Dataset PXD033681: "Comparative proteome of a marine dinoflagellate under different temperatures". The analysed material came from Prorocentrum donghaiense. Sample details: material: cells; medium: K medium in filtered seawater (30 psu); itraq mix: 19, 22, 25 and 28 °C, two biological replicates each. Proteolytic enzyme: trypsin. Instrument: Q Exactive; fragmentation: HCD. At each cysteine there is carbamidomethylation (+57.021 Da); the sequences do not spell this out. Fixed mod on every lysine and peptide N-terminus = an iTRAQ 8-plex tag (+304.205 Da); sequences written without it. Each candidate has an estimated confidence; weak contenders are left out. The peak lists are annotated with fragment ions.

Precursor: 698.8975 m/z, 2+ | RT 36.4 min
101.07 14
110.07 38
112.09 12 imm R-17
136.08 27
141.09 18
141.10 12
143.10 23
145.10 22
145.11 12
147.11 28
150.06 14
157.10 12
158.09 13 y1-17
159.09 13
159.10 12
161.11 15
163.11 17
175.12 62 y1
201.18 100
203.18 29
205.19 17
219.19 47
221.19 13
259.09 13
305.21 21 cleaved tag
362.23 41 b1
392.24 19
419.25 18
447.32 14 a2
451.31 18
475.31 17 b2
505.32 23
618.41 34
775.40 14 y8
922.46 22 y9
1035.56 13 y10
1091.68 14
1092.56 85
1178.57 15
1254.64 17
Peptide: GLFSAASNVAR - probable, 90%
Mods: only the fixed ones
Monoisotopic mass: 1395.7777 Da
Share of listed intensity explained: 24%
Order taken from the database: S4-A10